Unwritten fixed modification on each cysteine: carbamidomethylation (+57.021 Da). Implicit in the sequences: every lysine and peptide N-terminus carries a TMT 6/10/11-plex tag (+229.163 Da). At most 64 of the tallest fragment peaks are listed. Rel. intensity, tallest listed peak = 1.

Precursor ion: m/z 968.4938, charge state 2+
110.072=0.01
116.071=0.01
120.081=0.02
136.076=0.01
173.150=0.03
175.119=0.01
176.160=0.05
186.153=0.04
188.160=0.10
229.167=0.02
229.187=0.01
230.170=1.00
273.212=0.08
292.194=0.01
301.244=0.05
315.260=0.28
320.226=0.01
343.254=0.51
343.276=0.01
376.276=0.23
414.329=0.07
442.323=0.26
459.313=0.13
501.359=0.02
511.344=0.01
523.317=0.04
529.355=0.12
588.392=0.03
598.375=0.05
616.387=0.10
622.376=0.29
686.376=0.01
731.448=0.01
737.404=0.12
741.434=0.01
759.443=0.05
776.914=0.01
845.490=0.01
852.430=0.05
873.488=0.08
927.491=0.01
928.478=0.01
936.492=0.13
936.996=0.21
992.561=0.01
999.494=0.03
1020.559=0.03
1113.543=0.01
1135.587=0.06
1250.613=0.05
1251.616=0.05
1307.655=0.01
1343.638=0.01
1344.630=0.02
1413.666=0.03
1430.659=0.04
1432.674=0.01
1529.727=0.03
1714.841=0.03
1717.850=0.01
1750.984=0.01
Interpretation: LVSSE[Methyl]NFDDYM[Oxidation]K - probable
Mods: methylation on E5 and oxidation on M11 | Molecular formula: C80[13C]8H136N16[15N]2O28S | Calculated mass: 1934.9701 Da | Precursor mass error: +1.5 ppm | Organism: Mus musculus | Observed mass: 1934.973 Da | Residues the ladder does not order: none
Peak assignments:
120.081,immonium F
136.076,immonium Y
230.170,cleaved tag
315.260,a1
343.254,b1
376.276,y1
414.329,a2
442.323,b2
459.313,y2-64
501.359,a3
511.344,b3-18
523.317,y2
529.355,b3
588.392,a4
598.375,b4-18
616.387,b4
622.376,y3-64
686.376,y3
731.448,a5
737.404,y4-64
741.434,b5-18
759.443,b5
845.490,a6
852.430,y5-64
873.488,b6
936.492,precursor-64^2
936.996,precursor-64^2 isotope
992.561,a7
999.494,y6-64
1020.559,b7
1113.543,y7-64
1135.587,b8
1250.613,b9
1251.616,b9 isotope
1343.638,y9-64
1344.630,y9-64 isotope
1413.666,b10
1430.659,y10-64
1529.727,y11-64

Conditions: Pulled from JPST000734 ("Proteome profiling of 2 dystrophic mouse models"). The analysed material came from Mus musculus. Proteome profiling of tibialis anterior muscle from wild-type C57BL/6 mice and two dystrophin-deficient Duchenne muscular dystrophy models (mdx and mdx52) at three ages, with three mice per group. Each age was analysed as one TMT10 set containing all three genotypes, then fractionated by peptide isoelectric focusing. The sample was digested using trypsin. Instrument and fragmentation method: Q Exactive, HCD.